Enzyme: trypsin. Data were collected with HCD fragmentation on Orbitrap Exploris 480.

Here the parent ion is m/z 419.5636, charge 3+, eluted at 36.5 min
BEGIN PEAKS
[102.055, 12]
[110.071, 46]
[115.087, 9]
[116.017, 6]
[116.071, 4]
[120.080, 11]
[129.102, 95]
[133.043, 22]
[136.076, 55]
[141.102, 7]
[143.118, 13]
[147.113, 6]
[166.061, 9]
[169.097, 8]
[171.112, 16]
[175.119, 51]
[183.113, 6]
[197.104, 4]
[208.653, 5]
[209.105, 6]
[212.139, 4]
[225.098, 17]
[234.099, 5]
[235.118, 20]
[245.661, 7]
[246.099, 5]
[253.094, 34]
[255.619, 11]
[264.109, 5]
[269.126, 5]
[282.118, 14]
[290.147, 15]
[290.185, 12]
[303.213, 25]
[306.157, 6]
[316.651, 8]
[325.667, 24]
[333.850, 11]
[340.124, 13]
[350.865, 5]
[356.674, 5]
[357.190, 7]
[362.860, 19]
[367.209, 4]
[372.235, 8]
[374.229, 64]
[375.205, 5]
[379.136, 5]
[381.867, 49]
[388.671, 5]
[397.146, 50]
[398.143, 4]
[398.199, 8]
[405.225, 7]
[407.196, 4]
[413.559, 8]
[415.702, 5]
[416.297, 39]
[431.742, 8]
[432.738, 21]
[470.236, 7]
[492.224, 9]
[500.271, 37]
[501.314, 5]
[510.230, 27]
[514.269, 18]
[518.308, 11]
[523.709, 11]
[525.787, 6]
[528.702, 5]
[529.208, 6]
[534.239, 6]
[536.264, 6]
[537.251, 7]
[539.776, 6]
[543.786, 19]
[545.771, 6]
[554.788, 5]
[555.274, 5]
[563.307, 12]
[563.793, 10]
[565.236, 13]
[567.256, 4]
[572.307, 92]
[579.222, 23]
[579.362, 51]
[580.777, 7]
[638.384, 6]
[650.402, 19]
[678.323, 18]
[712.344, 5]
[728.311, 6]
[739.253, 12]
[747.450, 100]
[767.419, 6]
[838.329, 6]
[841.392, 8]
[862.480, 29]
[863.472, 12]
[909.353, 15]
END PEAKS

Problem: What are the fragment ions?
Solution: y6 = 747.45 | y6^2+ = 374.23 | Imm-Y = 136.08 | y1 = 175.12 | y4 = 579.36 | internal GSHD = 397.15 | y10^3+ = 381.87 | Imm-H = 110.07 | y3 = 416.30 | y8^2+ = 500.27 | internal HD = 253.09 | y7 = 862.48 | b5 = 510.23 | y2 = 303.21 | y9^2+ = 543.79 | y5 = 650.40 | y9^3+ = 362.86 | b7 = 678.32 | internal SH = 225.10 | b2 = 171.11 | internal GSH = 282.12 | internal SHD = 340.12 | a2 = 143.12 | y4^2+ = 290.19 | b5^2+ = 255.62 | y8^3+ = 333.85 | b5-H2O = 492.22 | p-H2O^3+ = 413.56 | y7^2+ = 431.74 | b8 = 841.39 | internal PA = 169.10 | internal PA-CO = 141.10 | internal GSH-H2O = 264.11 | y3^2+ = 208.65 | internal SH-CO = 197.10

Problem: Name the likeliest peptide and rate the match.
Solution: IGSHDPAYLKR
Confidence in the match: 0.99